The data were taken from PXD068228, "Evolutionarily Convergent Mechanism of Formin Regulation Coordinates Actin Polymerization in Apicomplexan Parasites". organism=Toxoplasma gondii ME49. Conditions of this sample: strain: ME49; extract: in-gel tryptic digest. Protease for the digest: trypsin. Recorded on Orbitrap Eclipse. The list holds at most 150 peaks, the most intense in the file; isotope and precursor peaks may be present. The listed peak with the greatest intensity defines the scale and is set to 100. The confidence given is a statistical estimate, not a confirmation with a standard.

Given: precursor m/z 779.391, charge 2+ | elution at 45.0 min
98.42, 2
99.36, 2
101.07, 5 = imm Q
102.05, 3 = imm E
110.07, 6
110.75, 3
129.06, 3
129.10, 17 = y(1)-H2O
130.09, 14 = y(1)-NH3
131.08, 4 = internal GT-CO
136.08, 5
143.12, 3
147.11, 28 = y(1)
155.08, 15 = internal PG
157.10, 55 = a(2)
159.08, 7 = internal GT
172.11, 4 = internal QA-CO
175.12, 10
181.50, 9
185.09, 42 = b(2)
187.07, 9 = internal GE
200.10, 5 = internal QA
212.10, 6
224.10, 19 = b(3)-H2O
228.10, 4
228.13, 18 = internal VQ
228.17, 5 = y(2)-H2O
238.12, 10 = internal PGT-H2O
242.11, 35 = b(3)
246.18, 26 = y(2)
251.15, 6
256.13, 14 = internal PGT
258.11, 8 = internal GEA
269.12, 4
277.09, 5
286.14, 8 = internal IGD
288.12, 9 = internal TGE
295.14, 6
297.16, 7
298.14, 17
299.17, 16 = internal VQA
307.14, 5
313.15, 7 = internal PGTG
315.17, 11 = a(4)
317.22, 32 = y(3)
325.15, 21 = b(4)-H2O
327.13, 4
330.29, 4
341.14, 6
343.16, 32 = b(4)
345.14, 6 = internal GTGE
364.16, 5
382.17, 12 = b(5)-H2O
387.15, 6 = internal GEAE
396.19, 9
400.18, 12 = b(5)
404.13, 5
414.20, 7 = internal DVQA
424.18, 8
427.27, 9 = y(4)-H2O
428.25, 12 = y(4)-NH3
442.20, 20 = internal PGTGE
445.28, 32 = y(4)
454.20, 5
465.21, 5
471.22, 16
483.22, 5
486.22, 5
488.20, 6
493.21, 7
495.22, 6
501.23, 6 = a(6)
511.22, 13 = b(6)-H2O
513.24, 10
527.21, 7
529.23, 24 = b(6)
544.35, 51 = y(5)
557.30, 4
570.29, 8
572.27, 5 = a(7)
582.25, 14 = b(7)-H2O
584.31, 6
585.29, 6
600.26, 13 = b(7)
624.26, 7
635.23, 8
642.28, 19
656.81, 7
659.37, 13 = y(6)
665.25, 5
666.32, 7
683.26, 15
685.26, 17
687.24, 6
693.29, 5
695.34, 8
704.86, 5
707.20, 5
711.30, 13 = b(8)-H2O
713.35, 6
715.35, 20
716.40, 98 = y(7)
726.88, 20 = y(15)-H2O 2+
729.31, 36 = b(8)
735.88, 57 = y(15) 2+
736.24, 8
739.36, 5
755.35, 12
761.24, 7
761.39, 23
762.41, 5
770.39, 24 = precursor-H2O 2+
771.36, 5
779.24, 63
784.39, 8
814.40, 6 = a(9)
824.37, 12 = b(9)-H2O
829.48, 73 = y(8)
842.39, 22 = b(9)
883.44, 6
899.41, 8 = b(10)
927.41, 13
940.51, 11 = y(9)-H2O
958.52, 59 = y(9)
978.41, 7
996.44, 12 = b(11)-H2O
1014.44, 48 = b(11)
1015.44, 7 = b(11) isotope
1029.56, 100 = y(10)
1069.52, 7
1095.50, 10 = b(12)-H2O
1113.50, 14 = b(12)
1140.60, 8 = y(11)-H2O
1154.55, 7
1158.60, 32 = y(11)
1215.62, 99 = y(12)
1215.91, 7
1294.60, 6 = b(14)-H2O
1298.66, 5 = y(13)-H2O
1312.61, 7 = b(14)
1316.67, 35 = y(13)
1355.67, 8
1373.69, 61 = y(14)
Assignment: SPGTGEAEIGDVQAVK, confident, 99%
Mods: none | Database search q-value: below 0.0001 | Species: Toxoplasma gondii